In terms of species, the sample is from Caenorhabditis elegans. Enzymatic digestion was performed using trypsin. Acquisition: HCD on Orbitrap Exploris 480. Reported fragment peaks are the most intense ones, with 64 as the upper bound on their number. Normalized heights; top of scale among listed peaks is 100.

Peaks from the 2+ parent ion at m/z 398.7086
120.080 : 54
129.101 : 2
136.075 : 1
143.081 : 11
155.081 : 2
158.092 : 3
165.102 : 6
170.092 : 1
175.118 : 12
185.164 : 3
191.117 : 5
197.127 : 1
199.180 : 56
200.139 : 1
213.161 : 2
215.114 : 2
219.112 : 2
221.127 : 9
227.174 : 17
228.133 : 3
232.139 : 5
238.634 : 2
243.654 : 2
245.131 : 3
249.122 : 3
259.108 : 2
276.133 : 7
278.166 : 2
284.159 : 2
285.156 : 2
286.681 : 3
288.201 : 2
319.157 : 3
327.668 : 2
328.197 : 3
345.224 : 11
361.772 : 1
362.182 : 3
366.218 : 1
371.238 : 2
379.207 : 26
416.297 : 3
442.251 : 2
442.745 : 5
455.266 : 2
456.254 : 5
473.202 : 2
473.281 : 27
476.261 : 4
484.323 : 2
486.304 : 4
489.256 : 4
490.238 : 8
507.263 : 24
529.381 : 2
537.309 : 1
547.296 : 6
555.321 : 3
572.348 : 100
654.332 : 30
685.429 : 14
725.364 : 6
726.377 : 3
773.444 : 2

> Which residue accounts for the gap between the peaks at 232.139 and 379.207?
A gap of 147.068 fits phenylalanine (F), residue mass 147.068.

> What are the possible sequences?
1) AAFQFGR, probability 99%

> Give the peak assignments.
imm F (120.080), b2 (143.081), y1-NH3 (158.092), y1 (175.118), y2-NH3 (215.114), y2 (232.139), y5-NH3²⁺ (319.157), y5²⁺ (327.668), y3-NH3 (362.182), y3 (379.207), y4-H2O (489.256), y4-NH3 (490.238), y4 (507.263), y5 (654.332), y6 (725.364)

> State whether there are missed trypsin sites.
Count: 0.

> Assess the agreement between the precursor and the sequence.
Calculated m/z: 398.7087; error: -0.2 ppm.